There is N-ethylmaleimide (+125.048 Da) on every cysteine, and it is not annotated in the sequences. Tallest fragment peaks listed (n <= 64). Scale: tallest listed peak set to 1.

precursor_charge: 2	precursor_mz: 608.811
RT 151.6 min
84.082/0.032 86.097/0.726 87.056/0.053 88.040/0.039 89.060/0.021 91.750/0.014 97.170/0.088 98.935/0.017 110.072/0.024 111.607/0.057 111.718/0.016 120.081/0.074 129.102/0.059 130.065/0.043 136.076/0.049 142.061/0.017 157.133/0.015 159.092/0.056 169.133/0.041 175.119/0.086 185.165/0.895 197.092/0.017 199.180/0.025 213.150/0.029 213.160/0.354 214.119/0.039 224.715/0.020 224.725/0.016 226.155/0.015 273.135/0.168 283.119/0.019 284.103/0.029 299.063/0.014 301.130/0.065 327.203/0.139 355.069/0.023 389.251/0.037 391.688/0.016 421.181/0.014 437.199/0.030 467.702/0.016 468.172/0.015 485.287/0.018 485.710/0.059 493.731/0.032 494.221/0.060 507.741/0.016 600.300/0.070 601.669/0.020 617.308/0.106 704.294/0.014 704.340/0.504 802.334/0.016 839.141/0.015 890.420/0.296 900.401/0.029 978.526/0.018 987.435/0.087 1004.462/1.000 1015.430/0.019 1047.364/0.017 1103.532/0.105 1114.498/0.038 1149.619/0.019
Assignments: y1 = 175.119 | y3 = 389.251 | y4 = 617.308 | y5 = 704.340 | y6 = 890.420 | y7 = 1004.462 | y8 = 1103.532 | b2 = 213.160 | b3 = 327.203 | y6-17^2 = 437.199 | y7-17 = 987.435 | y7-18^2 = 493.731 | y7-17^2 = 494.221 | a2 = 185.165 | p-17^2 = 600.300 | VN internal = 214.119 | NW-28 internal = 273.135 | NW internal = 301.130 | immonium L/I = 86.097 | immonium N = 87.056 | immonium W = 159.092
Top candidate: LVNWSCTLR 0.99
Mods: only the fixed ones
Precursor neutral mass: 1215.607 Da
Residues whose order the peaks leave open: T7-L8

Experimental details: The sample was prepared from Drosophila melanogaster. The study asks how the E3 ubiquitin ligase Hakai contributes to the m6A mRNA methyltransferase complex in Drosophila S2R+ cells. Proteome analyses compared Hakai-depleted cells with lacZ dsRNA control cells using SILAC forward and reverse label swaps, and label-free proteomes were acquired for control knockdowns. Sample conditions: strain: S2R+; material: cells; genotype: control knockdown (lacZ dsRNA). The proteins were cleaved with trypsin. The fragmentation method was HCD, and the measurements were made on Q Exactive Plus.